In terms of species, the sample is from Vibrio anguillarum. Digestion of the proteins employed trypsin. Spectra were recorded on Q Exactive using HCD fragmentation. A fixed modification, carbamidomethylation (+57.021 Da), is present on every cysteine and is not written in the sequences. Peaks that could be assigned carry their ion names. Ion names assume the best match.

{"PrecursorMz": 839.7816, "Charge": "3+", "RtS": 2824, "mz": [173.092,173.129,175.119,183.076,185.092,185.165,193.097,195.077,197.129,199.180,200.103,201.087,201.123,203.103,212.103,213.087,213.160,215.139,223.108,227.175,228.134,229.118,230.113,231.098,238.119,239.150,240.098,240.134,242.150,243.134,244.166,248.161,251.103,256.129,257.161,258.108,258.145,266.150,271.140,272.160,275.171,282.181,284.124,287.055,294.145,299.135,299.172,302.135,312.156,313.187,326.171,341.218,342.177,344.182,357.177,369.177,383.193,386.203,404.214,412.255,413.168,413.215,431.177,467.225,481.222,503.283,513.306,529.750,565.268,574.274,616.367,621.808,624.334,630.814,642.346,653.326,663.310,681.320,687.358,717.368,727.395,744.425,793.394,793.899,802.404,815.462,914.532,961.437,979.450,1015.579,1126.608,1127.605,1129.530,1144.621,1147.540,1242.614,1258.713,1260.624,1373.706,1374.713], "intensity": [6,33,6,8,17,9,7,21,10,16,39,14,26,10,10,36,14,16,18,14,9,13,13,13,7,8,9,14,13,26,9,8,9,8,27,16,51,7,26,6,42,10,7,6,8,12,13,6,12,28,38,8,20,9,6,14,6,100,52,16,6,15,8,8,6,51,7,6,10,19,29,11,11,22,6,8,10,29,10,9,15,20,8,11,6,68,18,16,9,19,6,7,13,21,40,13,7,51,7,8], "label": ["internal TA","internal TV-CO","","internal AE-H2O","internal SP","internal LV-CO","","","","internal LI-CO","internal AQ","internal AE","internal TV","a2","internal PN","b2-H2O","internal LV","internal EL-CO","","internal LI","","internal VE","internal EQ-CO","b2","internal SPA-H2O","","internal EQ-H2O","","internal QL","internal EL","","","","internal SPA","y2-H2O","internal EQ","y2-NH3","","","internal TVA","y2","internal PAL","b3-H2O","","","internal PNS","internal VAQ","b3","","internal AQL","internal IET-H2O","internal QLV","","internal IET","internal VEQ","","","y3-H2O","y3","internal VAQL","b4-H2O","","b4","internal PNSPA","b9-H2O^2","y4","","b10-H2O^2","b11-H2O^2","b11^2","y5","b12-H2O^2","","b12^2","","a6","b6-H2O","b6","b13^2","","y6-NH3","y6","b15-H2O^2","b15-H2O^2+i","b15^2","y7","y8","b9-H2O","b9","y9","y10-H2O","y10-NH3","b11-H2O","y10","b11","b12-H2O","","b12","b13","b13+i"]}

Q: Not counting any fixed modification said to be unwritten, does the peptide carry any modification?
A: No, none to report.

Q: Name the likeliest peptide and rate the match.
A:
  ETAELHPNSPALIETVAQLVEQK | 99%

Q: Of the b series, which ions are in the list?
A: b2, b3, b4, b6, b9, b11, b12, b13 and b15.

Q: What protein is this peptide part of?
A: Isoleucine--tRNA ligase (ileS, A0AAW4AUH7), residues 489 to 511.

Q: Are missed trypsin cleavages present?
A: No, none.